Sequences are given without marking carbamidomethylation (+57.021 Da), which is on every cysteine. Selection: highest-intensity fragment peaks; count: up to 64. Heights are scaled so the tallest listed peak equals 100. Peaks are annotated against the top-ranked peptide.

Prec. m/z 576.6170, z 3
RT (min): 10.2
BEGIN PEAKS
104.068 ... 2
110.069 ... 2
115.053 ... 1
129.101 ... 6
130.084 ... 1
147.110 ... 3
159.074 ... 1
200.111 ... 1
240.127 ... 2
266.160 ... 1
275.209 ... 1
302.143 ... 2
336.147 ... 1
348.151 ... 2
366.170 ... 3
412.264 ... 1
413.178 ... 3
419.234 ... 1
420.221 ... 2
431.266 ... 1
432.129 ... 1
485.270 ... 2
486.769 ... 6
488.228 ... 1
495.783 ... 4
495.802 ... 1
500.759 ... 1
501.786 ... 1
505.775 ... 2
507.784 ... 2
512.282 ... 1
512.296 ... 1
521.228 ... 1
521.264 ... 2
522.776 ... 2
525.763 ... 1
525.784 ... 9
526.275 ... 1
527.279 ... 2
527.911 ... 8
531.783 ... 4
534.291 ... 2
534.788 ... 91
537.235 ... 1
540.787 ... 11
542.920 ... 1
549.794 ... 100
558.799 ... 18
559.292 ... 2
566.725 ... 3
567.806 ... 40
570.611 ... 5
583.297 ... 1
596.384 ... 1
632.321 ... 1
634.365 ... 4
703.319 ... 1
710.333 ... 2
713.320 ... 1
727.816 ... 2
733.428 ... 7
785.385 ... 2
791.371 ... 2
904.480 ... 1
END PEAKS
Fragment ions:
110.07  imm(H)
129.10  y1-H2O+
130.08  y1-NH3+
147.11  y1+
159.07  b2+
275.21  y2+
412.26  y3+
413.18  b7++
500.76  y8-H2O++
566.73  b9++
570.61  precursor-H2O+++
596.38  y5+
710.33  b6+
785.39  y12++
791.37  b13++
Best candidate: TGEERHDCFLAHKK (good, 90%)
Modifications: only the fixed ones | Calculated monoisotopic mass: 1726.8209 Da | Precursor mass error: +4.8 ppm | Intensity explained: 9% | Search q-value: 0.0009 | Precursor neutral mass: 1726.829 Da | Stretches of unproven order: T1-G2, E3-H6, C8-F9, L10-A11

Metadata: Proteolytic enzyme: trypsin. How were the ions fragmented? By HCD.